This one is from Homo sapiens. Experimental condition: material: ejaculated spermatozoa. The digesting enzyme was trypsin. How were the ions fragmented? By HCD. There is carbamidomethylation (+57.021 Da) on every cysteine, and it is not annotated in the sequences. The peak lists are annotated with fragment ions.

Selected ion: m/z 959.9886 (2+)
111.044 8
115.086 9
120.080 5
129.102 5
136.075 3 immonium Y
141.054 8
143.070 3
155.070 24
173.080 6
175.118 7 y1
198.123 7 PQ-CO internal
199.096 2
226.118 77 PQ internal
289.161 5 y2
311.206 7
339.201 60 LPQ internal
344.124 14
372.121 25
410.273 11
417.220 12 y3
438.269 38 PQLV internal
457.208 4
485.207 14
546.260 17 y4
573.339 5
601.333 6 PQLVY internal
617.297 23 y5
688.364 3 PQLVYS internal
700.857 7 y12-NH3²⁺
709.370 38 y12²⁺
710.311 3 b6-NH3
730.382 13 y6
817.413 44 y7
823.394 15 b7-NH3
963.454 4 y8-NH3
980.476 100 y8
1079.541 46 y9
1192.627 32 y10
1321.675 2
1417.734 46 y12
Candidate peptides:
#1 CDILPQLVYSLAEQNR: 0.99
Mods: only the fixed ones
Monoisotopic mass: 1917.9618 Da
Intensity explained: 80%
Bonds covered: 11 of 15
From protein: Sperm-associated antigen 6 (SPAG6, O75602)
Residues: 82-97
Organism: Homo sapiens
Neutral mass: 1917.963 Da
Order taken from the database: C1-L4, P5-Q6